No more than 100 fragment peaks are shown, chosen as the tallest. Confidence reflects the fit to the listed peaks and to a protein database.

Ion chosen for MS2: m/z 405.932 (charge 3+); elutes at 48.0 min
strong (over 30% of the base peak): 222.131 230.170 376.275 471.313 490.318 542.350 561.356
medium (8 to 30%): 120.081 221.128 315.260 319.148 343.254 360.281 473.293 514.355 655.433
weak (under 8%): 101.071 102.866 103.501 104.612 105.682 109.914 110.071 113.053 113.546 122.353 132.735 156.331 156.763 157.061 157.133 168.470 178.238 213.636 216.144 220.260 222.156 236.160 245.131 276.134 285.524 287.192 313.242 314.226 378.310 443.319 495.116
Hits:
- (+229.16)-IQAIANK(+229.16) - 98%
Monoisotopic mass: 1214.7753 Da
Matched intensity: 68%
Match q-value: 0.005
Protein: D-beta-hydroxybutyrate dehydrogenase, mitochondrial (BDH1, A0ABI7XA18)
Location: 292-298
Organism: Felis catus
Neutral mass: 1214.774 Da
Residues whose order the peaks leave open: none
Ions assigned: 101.071 (imm Q); 230.170 (whole tag); 315.260 (a1); 343.254 (b1); 376.275 (y1); 443.319 (a2); 471.313 (b2); 473.293 (y2-NH3); 490.318 (y2); 514.355 (a3); 542.350 (b3); 561.356 (y3); 655.433 (b4)

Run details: The sample material stems from Felis catus. The sample: material: kidney medulla. Proteins were proteolysed with trypsin. The measurements were made on Orbitrap Fusion Lumos.